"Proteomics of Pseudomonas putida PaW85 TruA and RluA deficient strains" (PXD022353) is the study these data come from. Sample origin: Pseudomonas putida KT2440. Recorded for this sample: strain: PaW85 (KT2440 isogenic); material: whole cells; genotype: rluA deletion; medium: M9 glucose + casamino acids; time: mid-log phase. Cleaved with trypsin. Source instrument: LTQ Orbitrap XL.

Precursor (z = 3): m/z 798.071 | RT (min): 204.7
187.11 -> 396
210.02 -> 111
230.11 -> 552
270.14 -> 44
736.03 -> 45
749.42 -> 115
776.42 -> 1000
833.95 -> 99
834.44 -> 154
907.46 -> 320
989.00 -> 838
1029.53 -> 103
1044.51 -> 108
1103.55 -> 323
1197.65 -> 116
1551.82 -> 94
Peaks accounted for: 749.42 (y6); 1197.65 (y10); 1551.82 (y13); 776.42 (y13 2+); 833.95 (y14 2+); 907.46 (y15 2+); 989.00 (y16 2+); 1103.55 (y18 2+); 187.11 (b2); 1044.51 (y17-NH3 2+); 270.14 (b3-H2O); 230.11 (internal-TQ)
Likeliest peptide: SVTQYFDPEKGMFLADRFIK
Chance of being right: 90%
PTMs: none | Chemical formula: C111H166N26O31S | Explained intensity: 91% | Bond coverage: 7 of 19 | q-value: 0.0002 | Organism: Pseudomonas putida | Measured neutral mass: 2391.191 Da | Residues the ladder does not order: S1-V2, T3-Q4, P8-K10, G11-L14, A15-K20